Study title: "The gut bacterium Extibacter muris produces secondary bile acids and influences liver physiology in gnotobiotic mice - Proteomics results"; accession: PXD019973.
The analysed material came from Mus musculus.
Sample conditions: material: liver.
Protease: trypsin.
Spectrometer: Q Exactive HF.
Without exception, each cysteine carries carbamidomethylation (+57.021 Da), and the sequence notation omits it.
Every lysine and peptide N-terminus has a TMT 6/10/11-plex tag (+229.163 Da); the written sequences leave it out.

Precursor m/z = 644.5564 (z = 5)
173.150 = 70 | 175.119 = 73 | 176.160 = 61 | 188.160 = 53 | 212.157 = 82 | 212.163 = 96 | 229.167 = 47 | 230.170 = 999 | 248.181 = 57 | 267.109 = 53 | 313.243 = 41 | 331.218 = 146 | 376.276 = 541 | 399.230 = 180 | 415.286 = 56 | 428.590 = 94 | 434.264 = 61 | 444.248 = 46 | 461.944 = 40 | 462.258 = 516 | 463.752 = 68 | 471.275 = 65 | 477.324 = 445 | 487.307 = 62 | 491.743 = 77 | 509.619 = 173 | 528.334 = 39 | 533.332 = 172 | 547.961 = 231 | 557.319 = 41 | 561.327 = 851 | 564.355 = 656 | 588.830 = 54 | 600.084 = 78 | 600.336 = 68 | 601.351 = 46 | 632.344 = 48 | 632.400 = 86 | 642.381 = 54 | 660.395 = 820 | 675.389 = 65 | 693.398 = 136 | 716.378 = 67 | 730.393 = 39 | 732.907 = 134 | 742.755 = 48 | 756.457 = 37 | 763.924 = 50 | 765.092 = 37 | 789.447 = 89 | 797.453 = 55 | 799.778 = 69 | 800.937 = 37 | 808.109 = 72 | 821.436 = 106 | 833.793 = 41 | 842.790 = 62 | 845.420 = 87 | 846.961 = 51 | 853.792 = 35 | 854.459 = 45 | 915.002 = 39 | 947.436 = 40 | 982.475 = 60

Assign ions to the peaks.
y1 +K 376.276
y2 +T 477.324
y3 +S 564.355
y4 +E 693.398
y10^2 732.907
y11^2 +L 789.447
y12^2 +D 846.961
y15^3 +KQD 765.092
y16^3 +E 808.109
y17^3 +H 853.792
b1 +T 331.218
b2 +M 462.258
b3 +V 561.327
b4 +V 660.395
b5 +H 797.453
b5^2 399.230
b6^2 +E 463.752
b7^2 +K 642.381
b7^3 428.590
b8^3 +Q 471.275
b9^2 +D 763.924
b9^3 509.619
b10^2 +D 821.436
b10^3 547.961
b14^3 742.755
b16^3 +GN 799.778
b17^3 +E 842.790
y4-H2O 675.389
b2-H2O 444.248
a2 434.264
a3 533.332
a4 632.400
int. HE 267.109
int. GK 415.286
int. EK 487.307
int. KQD 601.351
int. KQDD 716.378
int. EKQD 730.393
tag ion 230.170

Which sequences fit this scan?
TMVVHEKQDDLGKGGNEESTK [99%]